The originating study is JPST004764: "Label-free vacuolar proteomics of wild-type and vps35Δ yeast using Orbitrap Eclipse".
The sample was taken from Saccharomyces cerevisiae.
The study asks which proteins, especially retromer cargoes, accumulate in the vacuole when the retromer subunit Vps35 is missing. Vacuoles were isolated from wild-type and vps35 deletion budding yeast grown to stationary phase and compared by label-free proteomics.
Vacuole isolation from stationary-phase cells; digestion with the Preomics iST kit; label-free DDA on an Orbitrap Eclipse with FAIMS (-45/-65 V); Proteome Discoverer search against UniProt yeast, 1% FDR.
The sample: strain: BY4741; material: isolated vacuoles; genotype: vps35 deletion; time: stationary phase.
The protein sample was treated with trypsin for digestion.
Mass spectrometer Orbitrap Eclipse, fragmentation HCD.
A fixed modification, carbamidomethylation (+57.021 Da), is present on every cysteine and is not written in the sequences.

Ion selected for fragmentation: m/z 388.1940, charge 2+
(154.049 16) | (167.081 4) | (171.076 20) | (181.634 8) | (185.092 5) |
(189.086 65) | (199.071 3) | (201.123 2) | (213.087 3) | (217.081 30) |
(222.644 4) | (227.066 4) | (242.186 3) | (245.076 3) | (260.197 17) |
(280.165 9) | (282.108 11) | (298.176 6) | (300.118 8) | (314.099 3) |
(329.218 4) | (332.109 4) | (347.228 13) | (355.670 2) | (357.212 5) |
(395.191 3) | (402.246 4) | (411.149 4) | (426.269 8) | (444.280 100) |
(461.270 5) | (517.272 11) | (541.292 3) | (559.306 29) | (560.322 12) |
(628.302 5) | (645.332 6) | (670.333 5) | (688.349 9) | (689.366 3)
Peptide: SEDPSLK (prob. 0.99)
Chemical formula: C32H54N8O14; Calculated monoisotopic mass: 774.3759 Da; Organism: Saccharomyces cerevisiae
Marked peaks: internal-PS-H2O (167.081), internal-PS (185.092), a2+ (189.086), b2-H2O+ (199.071), internal-SL (201.123), internal-DP (213.087), b2+ (217.081), y4++ (222.644), internal-ED-H2O (227.066), y2-H2O+ (242.186), internal-ED (245.076), y2+ (260.197), internal-PSL-H2O (280.165), internal-DPS-H2O (282.108), internal-PSL (298.176), internal-DPS (300.118), b3-H2O+ (314.099), y3-H2O+ (329.218), b3+ (332.109), y3+ (347.228), b4-H2O+ (411.149), y4-H2O+ (426.269), y4+ (444.280), y5-H2O+ (541.292), y5+ (559.306), y6-H2O+ (670.333), y6+ (688.349)